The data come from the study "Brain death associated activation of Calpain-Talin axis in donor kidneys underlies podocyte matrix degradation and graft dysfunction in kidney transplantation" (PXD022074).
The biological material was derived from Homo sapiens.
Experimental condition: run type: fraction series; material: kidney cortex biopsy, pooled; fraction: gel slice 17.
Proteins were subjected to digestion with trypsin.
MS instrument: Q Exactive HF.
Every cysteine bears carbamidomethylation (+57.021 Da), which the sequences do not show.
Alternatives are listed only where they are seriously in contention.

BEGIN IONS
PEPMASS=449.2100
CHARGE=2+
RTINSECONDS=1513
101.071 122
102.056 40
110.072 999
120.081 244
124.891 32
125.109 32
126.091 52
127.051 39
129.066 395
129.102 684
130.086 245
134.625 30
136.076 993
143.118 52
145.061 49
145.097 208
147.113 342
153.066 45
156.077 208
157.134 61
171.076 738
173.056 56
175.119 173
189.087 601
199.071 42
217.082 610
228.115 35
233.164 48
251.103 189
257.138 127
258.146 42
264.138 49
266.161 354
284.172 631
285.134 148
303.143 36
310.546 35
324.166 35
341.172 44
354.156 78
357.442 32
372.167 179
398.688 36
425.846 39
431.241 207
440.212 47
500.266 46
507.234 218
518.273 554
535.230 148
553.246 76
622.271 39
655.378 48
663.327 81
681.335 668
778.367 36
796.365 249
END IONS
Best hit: TDYSFHK - 99%
Calculated mass: 896.4028 Da
Error: +2.9 ppm
Explained intensity: 73%
Backbone bonds with an ion: 6 of 6
Source protein: HLA class II histocompatibility antigen, DP alpha 1 chain (HLA-DPA1, P20036)
Protein positions: 172-178
Precursor neutral mass: 896.405 Da
Annotation:
* 147.11 = y(1)
* 284.17 = y(2)
* 431.24 = y(3)
* 518.27 = y(4)
* 681.34 = y(5)
* 341.17 = y(5)^2
* 796.37 = y(6)
* 398.69 = y(6)^2
* 217.08 = b(2)
* 129.10 = y(1)-H2O
* 130.09 = y(1)-NH3
* 266.16 = y(2)-H2O
* 500.27 = y(4)-H2O
* 663.33 = y(5)-H2O
* 199.07 = b(2)-H2O
* 189.09 = a(2)
* 251.10 = int YS
* 257.14 = int FH-CO
* 285.13 = int FH
* 354.16 = int SFH-H2O
* 372.17 = int SFH
* 535.23 = int YSFH
* 110.07 = H immonium
* 120.08 = F immonium
* 136.08 = Y immonium